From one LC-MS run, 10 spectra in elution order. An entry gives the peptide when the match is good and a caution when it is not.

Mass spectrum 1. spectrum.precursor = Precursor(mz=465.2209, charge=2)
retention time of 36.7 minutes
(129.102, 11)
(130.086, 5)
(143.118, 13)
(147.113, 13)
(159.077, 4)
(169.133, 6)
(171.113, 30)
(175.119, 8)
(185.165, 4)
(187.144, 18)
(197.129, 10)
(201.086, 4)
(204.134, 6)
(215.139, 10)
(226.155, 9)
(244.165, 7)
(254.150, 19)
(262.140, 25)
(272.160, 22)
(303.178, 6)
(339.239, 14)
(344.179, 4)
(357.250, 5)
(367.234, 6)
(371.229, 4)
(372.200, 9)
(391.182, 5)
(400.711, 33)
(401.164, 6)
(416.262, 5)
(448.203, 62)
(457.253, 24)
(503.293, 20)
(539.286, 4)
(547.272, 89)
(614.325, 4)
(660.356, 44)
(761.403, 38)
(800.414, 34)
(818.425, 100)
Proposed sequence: (-17.03)-QDAESLQR [0.90]
Identified fragments: 175.119 y1, 303.178 y2, 416.262 y3, 503.293 y4, 614.325 y5-H2O

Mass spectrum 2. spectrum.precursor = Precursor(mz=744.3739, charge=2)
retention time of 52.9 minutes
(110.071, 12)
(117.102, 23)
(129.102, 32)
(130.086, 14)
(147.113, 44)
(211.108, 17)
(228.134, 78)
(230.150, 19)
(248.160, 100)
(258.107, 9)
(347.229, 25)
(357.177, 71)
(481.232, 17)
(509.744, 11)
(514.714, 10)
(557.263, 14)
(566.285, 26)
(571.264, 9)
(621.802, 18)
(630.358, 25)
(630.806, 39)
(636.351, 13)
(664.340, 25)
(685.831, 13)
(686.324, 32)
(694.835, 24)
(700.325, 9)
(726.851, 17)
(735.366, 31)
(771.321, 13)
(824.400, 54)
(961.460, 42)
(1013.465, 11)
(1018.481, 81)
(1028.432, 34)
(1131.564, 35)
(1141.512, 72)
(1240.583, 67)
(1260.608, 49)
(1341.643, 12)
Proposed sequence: VQELGHGC(+45.99)SALVTK [0.99]
Identified fragments: 147.113 y1, 248.160 y2, 347.229 y3, 824.400 y8, 961.460 y9, 481.232 y9 2+, 1018.481 y10, 509.744 y10 2+, 1131.564 y11, 566.285 y11 2+, 1260.608 y12, 630.806 y12 2+, 694.835 y13 2+, 228.134 b2, 357.177 b3, 664.340 b6, 1028.432 b10, 514.714 b10 2+, 1141.512 b11, 571.264 b11 2+, 1240.583 b12, 129.102 y1-H2O, 130.086 y1-NH3, 230.150 y2-H2O, 621.802 y12-H2O 2+, 685.831 y13-H2O 2+, 686.324 y13-NH3 2+, 211.108 b2-NH3, 636.351 a6, 735.366 parent-H2O 2+, 258.107 int. QE, 110.071 imm. H

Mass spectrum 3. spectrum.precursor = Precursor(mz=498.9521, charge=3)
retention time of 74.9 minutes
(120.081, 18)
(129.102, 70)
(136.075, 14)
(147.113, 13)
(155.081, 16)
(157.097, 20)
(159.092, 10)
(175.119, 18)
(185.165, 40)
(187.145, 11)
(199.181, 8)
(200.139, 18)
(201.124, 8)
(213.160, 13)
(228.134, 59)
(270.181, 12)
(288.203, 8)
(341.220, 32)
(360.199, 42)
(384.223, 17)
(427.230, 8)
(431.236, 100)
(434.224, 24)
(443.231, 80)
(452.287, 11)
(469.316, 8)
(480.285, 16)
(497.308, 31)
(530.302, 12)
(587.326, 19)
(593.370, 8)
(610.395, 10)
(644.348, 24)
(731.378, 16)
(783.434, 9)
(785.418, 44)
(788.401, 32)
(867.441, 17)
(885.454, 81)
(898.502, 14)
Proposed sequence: GVINIIPGSGGVAGQR [0.99]
Identified fragments: 175.119 y1, 360.199 y3, 431.236 y4, 530.302 y5, 587.326 y6, 644.348 y7, 731.378 y8, 788.401 y9, 885.454 y10, 443.231 y10 2+, 157.097 b2, 270.181 b3, 384.223 b4, 497.308 b5, 610.395 b6, 867.441 y10-H2O, 434.224 y10-H2O 2+, 480.285 b5-NH3, 593.370 b6-NH3, 129.102 a2, 469.316 a5, 155.081 int. PG, 185.165 int. VI-CO, 200.139 int. IN-CO, 213.160 int. VI, 228.134 int. IN, 341.220 int. INI

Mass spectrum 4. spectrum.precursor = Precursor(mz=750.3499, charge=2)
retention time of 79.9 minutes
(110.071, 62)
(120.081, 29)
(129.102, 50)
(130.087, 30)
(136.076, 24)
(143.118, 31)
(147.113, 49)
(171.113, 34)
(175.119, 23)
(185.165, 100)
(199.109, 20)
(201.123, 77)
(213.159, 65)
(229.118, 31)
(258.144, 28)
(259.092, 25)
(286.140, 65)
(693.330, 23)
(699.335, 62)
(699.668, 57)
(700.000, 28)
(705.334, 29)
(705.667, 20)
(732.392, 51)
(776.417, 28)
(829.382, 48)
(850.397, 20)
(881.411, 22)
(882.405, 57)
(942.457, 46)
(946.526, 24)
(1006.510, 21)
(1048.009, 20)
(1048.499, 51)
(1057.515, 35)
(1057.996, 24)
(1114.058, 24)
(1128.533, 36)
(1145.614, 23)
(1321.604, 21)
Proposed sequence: EELGELSEQFYR [0.90]
Identified fragments: 175.119 y1, 829.382 y6, 942.457 y7, 1128.533 y9, 259.092 b2, 120.081 imm. F, 136.076 imm. Y

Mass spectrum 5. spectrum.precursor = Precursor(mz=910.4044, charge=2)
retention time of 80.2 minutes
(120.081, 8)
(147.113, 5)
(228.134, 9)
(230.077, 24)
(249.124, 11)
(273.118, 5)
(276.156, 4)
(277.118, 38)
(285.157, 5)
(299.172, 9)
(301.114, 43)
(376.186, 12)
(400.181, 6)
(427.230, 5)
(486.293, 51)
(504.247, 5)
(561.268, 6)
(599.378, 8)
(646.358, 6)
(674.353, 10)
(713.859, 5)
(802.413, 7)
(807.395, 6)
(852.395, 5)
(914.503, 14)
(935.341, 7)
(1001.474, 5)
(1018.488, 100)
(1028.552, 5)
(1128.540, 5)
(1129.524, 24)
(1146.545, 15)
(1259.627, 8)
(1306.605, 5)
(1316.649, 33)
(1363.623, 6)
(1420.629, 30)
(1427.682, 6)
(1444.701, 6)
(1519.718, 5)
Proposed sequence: NDAVGGC(+45.99)ENPSMIPIEK [0.99]
Identified fragments: 147.113 y1, 276.156 y2, 486.293 y4, 599.378 y5, 914.503 y8, 1028.552 y9, 1306.605 y11, 1363.623 y12, 1420.629 y13, 1519.718 y14, 230.077 b2, 301.114 b3, 400.181 b4, 273.118 a3, 228.134 int. AVG, 285.157 int. AVGG

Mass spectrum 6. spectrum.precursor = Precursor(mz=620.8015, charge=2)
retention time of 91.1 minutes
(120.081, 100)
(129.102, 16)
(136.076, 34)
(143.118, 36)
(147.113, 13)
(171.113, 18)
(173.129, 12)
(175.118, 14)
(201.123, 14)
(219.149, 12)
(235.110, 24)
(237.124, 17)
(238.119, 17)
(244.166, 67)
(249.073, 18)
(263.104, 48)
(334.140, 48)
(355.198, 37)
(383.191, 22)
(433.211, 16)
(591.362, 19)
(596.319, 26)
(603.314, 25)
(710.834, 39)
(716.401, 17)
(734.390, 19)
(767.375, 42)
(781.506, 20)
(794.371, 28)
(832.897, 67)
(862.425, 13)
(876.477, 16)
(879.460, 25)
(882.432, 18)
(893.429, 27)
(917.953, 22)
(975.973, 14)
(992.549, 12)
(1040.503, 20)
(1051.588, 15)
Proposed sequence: VC(+45.99)IYLGLEER [0.90]
Identified fragments: 175.118 y1, 433.211 y3, 603.314 y5, 716.401 y6, 879.460 y7, 992.549 y8, 249.073 b2, 862.425 y7-NH3, 136.076 imm. Y

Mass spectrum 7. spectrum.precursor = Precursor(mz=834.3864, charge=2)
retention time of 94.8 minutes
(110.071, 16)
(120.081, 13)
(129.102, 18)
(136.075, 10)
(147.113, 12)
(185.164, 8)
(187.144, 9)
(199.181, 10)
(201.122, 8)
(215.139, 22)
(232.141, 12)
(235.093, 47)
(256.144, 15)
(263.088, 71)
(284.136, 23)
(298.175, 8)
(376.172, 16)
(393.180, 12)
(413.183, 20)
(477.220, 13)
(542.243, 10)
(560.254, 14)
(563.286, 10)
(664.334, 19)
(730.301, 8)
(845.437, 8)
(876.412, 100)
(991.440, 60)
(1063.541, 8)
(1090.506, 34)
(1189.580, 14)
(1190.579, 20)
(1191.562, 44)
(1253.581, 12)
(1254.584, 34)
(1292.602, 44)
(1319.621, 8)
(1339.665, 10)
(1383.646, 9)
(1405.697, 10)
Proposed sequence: C(+45.99)LLTTVDPDTGIMDK [0.99]
Identified fragments: 147.113 y1, 393.180 y3, 563.286 y5, 664.334 y6, 876.412 y8, 991.440 y9, 1090.506 y10, 1191.562 y11, 1292.602 y12, 1405.697 y13, 263.088 b2, 376.172 b3, 477.220 b4, 129.102 y1-H2O, 560.254 b5-H2O, 235.093 a2, 187.144 int. LT-CO, 201.122 int. TV, 215.139 int. LT

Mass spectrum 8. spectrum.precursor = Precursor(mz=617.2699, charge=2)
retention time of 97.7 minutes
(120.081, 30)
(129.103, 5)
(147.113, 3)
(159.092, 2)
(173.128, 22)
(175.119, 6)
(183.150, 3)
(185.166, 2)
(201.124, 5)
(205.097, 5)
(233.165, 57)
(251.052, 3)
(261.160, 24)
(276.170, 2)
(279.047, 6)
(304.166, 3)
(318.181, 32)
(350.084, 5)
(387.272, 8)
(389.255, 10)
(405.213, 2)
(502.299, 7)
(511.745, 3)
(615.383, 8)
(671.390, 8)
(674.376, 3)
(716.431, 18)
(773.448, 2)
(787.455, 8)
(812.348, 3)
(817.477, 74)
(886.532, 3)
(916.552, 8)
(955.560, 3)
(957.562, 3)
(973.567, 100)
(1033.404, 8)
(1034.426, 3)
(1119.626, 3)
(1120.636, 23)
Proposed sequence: SLDDFNC(+45.99)VFK [0.60] / another sequence or form [0.40]
Identified fragments: 147.113 y1, 1033.404 y8, 201.124 b2, 129.103 y1-H2O, 276.170 y2-H2O, 173.128 a2, 120.081 imm. F
Likely also present: IFGVTTLDIVR, 2+, precursor 617.37. Ions: 175.119 y1, 261.160 b2, 318.181 b3, 387.272 y3, 502.299 y4, 615.383 y5, 716.431 y6, 817.477 y7, 916.552 y8, 973.567 y9, 1120.636 y10

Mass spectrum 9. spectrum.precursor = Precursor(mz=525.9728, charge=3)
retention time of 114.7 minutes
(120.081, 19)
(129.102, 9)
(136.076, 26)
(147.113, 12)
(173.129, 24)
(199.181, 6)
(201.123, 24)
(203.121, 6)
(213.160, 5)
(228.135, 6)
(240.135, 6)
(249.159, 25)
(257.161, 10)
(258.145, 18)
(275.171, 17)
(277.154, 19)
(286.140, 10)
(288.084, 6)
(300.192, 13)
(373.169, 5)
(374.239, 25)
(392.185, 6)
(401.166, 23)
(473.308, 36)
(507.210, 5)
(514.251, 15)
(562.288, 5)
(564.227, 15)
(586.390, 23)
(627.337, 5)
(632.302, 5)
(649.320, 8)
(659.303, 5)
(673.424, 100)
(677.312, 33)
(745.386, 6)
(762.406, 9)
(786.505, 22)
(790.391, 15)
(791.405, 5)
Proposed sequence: IYIDDGLISLVVQK [0.99]
Identified fragments: 147.113 y1, 275.171 y2, 374.239 y3, 473.308 y4, 586.390 y5, 673.424 y6, 786.505 y7, 277.154 b2, 677.312 b6, 790.391 b7, 129.102 y1-H2O, 257.161 y2-H2O, 258.145 y2-NH3, 659.303 b6-H2O, 249.159 a2, 649.320 a6, 762.406 a7, 173.129 int. IS-CO, 201.123 int. IS, 213.160 int. LV, 228.135 int. VQ, 286.140 int. DGL, 288.084 int. DDG, 300.192 int. SLV, 401.166 int. IDDG, 507.210 int. YIDD, 136.076 imm. Y

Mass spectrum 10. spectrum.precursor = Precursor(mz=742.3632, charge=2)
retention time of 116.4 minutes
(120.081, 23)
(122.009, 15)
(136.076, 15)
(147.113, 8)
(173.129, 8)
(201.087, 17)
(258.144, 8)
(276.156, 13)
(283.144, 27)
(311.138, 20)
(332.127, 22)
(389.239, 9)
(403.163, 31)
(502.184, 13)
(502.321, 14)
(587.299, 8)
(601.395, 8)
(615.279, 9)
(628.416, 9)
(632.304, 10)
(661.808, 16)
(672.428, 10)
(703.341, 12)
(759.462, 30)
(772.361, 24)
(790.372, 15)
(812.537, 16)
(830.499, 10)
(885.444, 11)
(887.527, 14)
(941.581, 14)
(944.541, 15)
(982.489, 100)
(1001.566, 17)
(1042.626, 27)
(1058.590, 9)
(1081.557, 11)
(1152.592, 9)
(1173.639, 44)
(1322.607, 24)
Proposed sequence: AEMAVPDFSELFK [0.99]
Identified fragments: 147.113 y1, 885.444 y7, 982.489 y8, 1081.557 y9, 1152.592 y10, 201.087 b2, 332.127 b3, 403.163 b4, 120.081 imm. F
Likely also present: FYMTEAIQLIVR, 2+, precursor 742.41. Ions: 311.138 b2, 628.416 y5, 812.537 y7, 941.581 y8, 1042.626 y9

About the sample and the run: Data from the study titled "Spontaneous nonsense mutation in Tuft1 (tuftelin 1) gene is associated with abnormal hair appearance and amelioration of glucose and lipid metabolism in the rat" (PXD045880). Sample: Rattus norvegicus. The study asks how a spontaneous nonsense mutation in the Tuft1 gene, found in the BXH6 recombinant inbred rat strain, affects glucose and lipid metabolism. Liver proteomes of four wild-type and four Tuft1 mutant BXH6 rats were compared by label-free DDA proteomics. Experimental condition: strain: BXH6 recombinant inbred; material: liver; genotype: wild type. Protease for the digest: trypsin. Precursors were fragmented using HCD; instrument: Orbitrap Exploris 480.